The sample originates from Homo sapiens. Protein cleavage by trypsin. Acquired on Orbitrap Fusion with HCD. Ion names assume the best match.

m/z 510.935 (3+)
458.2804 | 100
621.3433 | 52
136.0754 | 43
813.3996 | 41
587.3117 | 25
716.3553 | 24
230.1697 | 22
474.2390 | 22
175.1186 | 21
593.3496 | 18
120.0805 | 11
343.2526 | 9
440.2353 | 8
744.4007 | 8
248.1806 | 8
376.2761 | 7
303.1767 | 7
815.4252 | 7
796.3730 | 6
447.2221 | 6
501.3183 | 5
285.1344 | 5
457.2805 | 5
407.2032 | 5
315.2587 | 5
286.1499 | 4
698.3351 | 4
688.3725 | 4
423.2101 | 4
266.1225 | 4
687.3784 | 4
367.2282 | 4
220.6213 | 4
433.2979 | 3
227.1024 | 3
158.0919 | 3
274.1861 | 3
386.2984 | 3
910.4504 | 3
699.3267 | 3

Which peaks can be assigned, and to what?
y1 +R (175.1186) | y2 +V (274.1861) | y4 +NL (501.3183) | y6 +GE (687.3784) | y7 +G (744.4007) | y8 +A (815.4252) | b2 +(+229.16)-ED (474.2390) | b4 +LE (716.3553) | y1-NH3 (158.0919) | a4 (688.3725) | tag ion (230.1697)

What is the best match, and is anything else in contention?
(+229.16)-EDLEAGGENLVR
Assignment confidence: 95%
Lower-ranked matches: none found
Another precursor seems to contribute: (+229.16)-IDYPPEFHQR, 3+, precursor 510.93. Ions: y2 (303.1767) | y3 (440.2353) | b2 (458.2804) | b3 (621.3433) | y6 (813.3996) | y7 (910.4504)